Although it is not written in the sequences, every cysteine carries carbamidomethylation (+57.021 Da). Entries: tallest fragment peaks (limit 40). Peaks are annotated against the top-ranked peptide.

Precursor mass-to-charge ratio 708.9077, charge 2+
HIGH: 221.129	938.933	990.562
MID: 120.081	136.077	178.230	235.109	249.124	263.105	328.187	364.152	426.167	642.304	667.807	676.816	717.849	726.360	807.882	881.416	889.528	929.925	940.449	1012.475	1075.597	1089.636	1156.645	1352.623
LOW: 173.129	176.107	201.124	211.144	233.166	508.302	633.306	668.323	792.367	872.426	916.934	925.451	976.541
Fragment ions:
y10 990.562
y11 1089.636
b3 328.187
a2 201.124
ID: LDVVTGSLTVLSGR (prob. 60%)
Measured neutral mass: 1415.801 Da

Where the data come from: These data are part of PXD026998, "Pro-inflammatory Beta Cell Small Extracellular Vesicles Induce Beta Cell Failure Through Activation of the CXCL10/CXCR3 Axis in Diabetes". The sample analysed here came from Mus musculus. Experimental condition: strain: MIN6; material: small extracellular vesicles from beta cells. The enzyme used for digestion was trypsin. Setup: Orbitrap Fusion Lumos, HCD.